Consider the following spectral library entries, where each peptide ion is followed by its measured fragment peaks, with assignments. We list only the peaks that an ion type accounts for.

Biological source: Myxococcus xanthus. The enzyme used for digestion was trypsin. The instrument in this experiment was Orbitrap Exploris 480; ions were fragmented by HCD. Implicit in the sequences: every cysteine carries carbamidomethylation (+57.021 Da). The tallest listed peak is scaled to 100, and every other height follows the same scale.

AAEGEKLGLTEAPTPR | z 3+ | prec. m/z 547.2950
* 255.144 | 20 y(2)-NH3
* 272.171 | 19 y(2)
* 315.167 | 7 internal GEK
* 327.165 | 7 y(6)-NH3(2+)
* 373.220 | 7 y(3)
* 452.264 | 12 y(4)-H2O
* 470.273 | 100 y(4)
* 541.310 | 51 y(5)
* 591.847 | 8 y(11)(2+)
* 670.354 | 34 y(6)
* 684.879 | 19 y(13)(2+)
* 740.391 | 13 y(14)-H2O(2+)
* 749.398 | 29 y(14)(2+)
* 756.390 | 9 b(8)
* 771.400 | 23 y(7)
* 869.476 | 11 b(9)
* 941.504 | 29 y(9)
* 952.519 | 7 b(10)-H2O
* 1054.590 | 13 y(10)
How sure: secure, 99%

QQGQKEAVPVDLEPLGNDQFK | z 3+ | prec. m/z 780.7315
* 294.182 | 4 y(2)
* 312.156 | 35 internal PVD
* 422.237 | 3 y(3)
* 428.251 | 5 internal KEAV
* 442.206 | 3 b(4)
* 459.738 | 34 y(8)(2+)
* 474.750 | 3 b(9)-H2O(2+)
* 475.245 | 3 b(9)-NH3(2+)
* 483.753 | 4 b(9)(2+)
* 497.238 | 3 internal PLGND
* 537.271 | 4 y(4)
* 554.282 | 18 internal PVDLE
* 581.795 | 8 b(11)-H2O(2+)
* 590.804 | 8 b(11)(2+)
* 638.339 | 3 b(12)-H2O(2+)
* 647.343 | 4 b(12)(2+)
* 651.312 | 3 y(5)
* 702.858 | 3 b(13)-H2O(2+)
* 703.360 | 3 b(13)-NH3(2+)
* 708.332 | 23 y(6)
* 736.377 | 7 y(13)(2+)
* 752.377 | 3 b(7)-H2O
* 753.350 | 5 b(7)-NH3
* 770.380 | 4 b(7)
* 821.412 | 8 y(7)
* 851.436 | 11 b(8)-H2O
* 852.425 | 24 b(8)-NH3
* 869.448 | 27 b(8)
* 900.457 | 4 y(8)-H2O
* 901.450 | 5 y(8)-NH3
* 918.468 | 100 y(8)
* 1029.506 | 5 y(9)-H2O
* 1047.511 | 11 y(9)
* 1065.567 | 3 b(10)
* 1160.600 | 6 y(10)
* 1163.562 | 5 b(11)-NH3
* 1180.590 | 4 b(11)
* 1275.623 | 11 y(11)
* 1405.708 | 3 b(13)-NH3
* 1422.718 | 4 b(13)
* 1471.728 | 6 y(13)
How sure: secure, 99%

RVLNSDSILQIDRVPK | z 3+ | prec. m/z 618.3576
* 250.171 | 26 y(4)(2+)
* 256.179 | 6 b(2)
* 369.257 | 7 b(3)
* 377.699 | 6 b(7)-H2O(2+)
* 386.702 | 13 b(7)(2+)
* 419.250 | 7 y(7)-H2O(2+)
* 419.744 | 12 y(7)-NH3(2+)
* 428.256 | 15 y(7)(2+)
* 434.237 | 11 b(8)-H2O(2+)
* 443.247 | 5 b(8)(2+)
* 483.306 | 9 b(4)
* 484.797 | 31 y(8)(2+)
* 499.336 | 15 y(4)
* 499.790 | 6 b(9)(2+)
* 570.334 | 7 b(5)
* 584.856 | 10 y(10)(2+)
* 612.682 | 18 precursor-NH3(3+)
* 614.362 | 38 y(5)
* 685.361 | 42 b(6)
* 709.438 | 6 y(6)-H2O
* 727.445 | 69 y(6)
* 747.415 | 5 b(13)-NH3(2+)
* 754.385 | 36 b(7)-H2O
* 755.921 | 54 b(13)(2+)
* 772.394 | 100 b(7)
* 805.453 | 49 b(14)(2+)
* 837.494 | 8 y(7)-H2O
* 838.480 | 26 y(7)-NH3
* 855.504 | 95 y(7)
* 857.488 | 31 a(8)
* 867.475 | 6 b(8)-H2O
* 885.477 | 99 b(8)
* 951.556 | 7 y(8)-NH3
* 968.589 | 50 y(8)
* 970.572 | 13 a(9)
* 998.560 | 31 b(9)
* 1126.623 | 11 b(10)
* 1354.720 | 8 b(12)
How sure: secure, 99%

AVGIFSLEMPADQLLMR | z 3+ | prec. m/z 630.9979
* 284.125 | 16 internal PAD
* 419.245 | 18 y(3)
* 472.253 | 39 y(8)(2+)
* 532.330 | 14 y(4)
* 537.774 | 12 y(9)(2+)
* 575.317 | 11 b(6)
* 660.389 | 30 y(5)
* 775.420 | 45 y(6)
* 817.436 | 18 b(8)
* 846.452 | 30 y(7)
* 943.498 | 100 y(8)
* 1074.537 | 13 y(9)
How sure: secure, 99%